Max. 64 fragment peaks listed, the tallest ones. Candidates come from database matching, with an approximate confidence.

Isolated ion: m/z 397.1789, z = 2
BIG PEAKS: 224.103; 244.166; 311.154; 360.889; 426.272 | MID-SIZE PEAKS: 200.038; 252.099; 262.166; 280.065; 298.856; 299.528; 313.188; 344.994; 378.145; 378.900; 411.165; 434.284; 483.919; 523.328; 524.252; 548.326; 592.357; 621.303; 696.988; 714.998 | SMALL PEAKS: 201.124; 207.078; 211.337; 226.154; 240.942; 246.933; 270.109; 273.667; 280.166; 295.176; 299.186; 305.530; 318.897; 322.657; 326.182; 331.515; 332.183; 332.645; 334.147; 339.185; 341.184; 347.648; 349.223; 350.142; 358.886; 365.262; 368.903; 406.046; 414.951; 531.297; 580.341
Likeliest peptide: DGPIS[Phospho]PK (99%)
Modifications: phosphorylation on S5
Formula: C31H53N8O14P
Calculated mass: 792.3419 Da
Mass error: +1.7 ppm
Matched intensity: 42%
Bonds covered: 4 of 6
Organism: Homo sapiens
Measured neutral mass: 792.343 Da
Residues the ladder does not order: D1-G2, P6-K7
Labelled peaks:
- 244.166: y2
- 411.165: y3
- 524.252: y4
- 621.303: y5
- 311.154: y5(2+)
- 270.109: b3
- 226.154: y2-18
- 313.188: y3-98
- 426.272: y4-98
- 523.328: y5-98
- 262.166: y5-98(2+)
- 580.341: y6-98
- 252.099: b3-18
- 378.145: internal PIS[Phospho]

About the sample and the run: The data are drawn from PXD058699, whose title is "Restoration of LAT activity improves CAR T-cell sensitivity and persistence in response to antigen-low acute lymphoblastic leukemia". The origin of the sample is Homo sapiens. Experimental condition: strain: Jurkat (CD22BBz CAR clone) co-incubated with NALM6; material: cells; time: 15 min co-incubation; extract: phosphopeptides (TiO2 and Fe-NTA enrichment); fraction: high pH fraction 6. Protease: trypsin. For these measurements the instrument was Q Exactive HF-X and fragmentation was done by HCD.